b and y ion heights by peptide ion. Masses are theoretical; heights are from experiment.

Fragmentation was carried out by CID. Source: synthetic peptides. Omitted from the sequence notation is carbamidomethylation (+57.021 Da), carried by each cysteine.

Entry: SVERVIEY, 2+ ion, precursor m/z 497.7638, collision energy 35
182.081	44	y1+
187.108	8	b2+
311.124	27	y2+
316.150	4	b3+
342.706	3	b6++
407.227	24	b7++
424.208	8	y3+
454.248	2	y7++
472.251	3	b4+
523.276	2	y4+
571.320	14	b5+
679.377	3	y5+
684.404	96	b6+
808.420	27	y6+
813.446	100	b7+

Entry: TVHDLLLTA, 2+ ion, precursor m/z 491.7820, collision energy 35
191.103	35	y2+
201.123	2	b2+
304.187	9	y3+
391.724	1	y7++
396.734	2	b7++
417.271	2	y4+
447.258	100	b8++
453.209	1	b4+
566.293	3	b5+
679.377	19	b6+
782.441	1	y7+
792.461	74	b7+
893.509	3	b8+

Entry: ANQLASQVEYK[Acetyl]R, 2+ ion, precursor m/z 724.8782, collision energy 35
314.146	12	b3+
345.224	17	y2+
427.230	17	b4+
498.267	25	b5+
508.288	54	y3+
568.309	4	y9++
585.299	6	b6+
632.338	21	y10++
637.330	69	y4+
689.360	3	y11++
713.358	12	b7+
736.399	45	y5+
812.426	28	b8+
864.457	25	y6+
941.469	25	b9+
951.489	100	y7+
1022.527	74	y8+
1104.532	14	b10+
1135.611	25	y9+
1263.669	2	y10+
1274.638	24	b11+